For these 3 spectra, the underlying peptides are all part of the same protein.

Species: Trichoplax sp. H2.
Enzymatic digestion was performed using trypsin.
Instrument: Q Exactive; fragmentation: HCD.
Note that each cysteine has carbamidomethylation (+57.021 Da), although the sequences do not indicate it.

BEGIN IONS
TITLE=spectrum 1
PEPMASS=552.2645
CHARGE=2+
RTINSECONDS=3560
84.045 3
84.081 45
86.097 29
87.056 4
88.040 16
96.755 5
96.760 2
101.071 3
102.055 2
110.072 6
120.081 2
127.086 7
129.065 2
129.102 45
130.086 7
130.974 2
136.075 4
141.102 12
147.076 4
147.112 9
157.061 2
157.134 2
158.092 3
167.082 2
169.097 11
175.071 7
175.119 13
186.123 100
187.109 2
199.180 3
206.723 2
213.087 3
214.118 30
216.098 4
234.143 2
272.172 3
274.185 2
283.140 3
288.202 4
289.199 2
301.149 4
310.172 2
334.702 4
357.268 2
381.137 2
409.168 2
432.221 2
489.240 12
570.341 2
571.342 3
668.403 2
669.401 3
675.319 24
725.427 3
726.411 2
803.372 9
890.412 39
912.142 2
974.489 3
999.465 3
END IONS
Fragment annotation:
| m/z | ion |
|---|---|
| 186.123 | a2 |
| 890.412 | y7 |
| 214.118 | b2 |
| 675.319 | y5 |
| 175.119 | y1 |
| 489.240 | y4 |
| 169.097 | internal VS-H2O |
| 803.372 | y6 |
| 87.056 | a1 |
| 216.098 | internal SQ |
| 301.149 | b3 |
| 283.140 | b3-H2O |
| 101.071 | immonium Q |
| 84.045 | immonium E-H2O |
| 158.092 | y1-NH3 |
| 432.221 | y3 |
| 187.109 | internal VS |
| 102.055 | immonium E |
Top candidate: NVSQWGQER (prob. 99%)

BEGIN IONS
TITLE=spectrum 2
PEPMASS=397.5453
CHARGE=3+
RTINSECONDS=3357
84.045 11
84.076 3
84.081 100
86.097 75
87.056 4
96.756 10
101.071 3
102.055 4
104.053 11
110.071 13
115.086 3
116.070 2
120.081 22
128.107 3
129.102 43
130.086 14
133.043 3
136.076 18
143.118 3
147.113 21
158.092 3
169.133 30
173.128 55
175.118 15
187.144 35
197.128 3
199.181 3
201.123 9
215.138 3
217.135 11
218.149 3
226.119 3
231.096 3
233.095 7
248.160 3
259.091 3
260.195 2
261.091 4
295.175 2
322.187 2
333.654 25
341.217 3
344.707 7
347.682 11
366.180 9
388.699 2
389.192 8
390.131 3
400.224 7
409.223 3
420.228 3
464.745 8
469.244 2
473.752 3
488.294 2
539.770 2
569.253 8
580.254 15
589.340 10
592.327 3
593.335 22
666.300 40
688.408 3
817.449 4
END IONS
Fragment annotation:
| m/z | ion |
|---|---|
| 84.081 | immonium K-NH3 |
| 86.097 | immonium L/I |
| 175.118 | y1 |
| 104.053 | immonium M |
| 217.135 | a2 |
| 84.045 | immonium E-H2O |
| 589.340 | y5 |
| 464.745 | y8-H2O++ |
| 400.224 | y3-NH3 |
| 344.707 | y6++ |
| 102.055 | immonium E |
| 87.056 | immonium N |
| 817.449 | y7 |
| 688.408 | y6 |
| 473.752 | y8++ |
| 390.131 | internal MEE |
| 158.092 | y1-NH3 |
| 409.223 | y7++ |
| 295.175 | y5++ |
| 488.294 | y4 |
Top candidate: LMEEVTANKR (prob. 99%)

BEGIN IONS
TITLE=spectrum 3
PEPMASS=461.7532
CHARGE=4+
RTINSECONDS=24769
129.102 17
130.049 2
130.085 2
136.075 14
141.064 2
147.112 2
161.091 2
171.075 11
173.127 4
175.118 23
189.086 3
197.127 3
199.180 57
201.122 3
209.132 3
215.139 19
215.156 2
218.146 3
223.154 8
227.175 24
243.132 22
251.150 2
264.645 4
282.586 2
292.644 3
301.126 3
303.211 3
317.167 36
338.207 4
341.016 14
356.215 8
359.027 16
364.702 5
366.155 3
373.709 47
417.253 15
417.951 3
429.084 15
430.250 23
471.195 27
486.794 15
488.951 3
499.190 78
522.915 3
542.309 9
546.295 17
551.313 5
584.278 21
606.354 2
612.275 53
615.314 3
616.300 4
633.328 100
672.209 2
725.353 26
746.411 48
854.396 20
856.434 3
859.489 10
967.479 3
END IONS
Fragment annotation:
| m/z | ion |
|---|---|
| 633.328 | y5 |
| 499.190 | b4-H2O |
| 199.180 | internal IL-CO |
| 612.275 | b5-H2O |
| 746.411 | y6 |
| 373.709 | y6++ |
| 317.167 | y5++ |
| 725.353 | b6-H2O |
| 227.175 | internal IL |
| 175.118 | y1 |
| 430.250 | y7++ |
| 243.132 | internal LE |
| 854.396 | b7-H2O |
| 215.139 | internal LE-CO |
| 546.295 | y4 |
| 417.253 | y3 |
| 486.794 | y8++ |
| 136.075 | immonium Y |
| 859.489 | y7 |
| 542.309 | y9-H2O++ |
| 356.215 | internal ILE |
| 223.154 | internal HI-CO |
| 551.313 | y9++ |
| 364.702 | y6-H2O++ |
| 616.300 | y5-NH3 |
| 173.127 | internal LS-CO |
| 264.645 | y4-H2O++ |
| 338.207 | internal ILE-H2O |
| 301.126 | internal YH |
| 488.951 | y12+++ |
| 189.086 | a2 |
| 303.211 | y2 |
| 967.479 | b8-H2O |
| 209.132 | y3++ |
| 615.314 | y5-H2O |
| 201.122 | internal LS |
| 251.150 | internal HI |
Top candidate: ESYHILELLLSENKR (prob. 99%)

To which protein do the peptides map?
AAA+ ATPase domain-containing protein (TRIADDRAFT_59929, B3S6U2, Trichoplax adhaerens).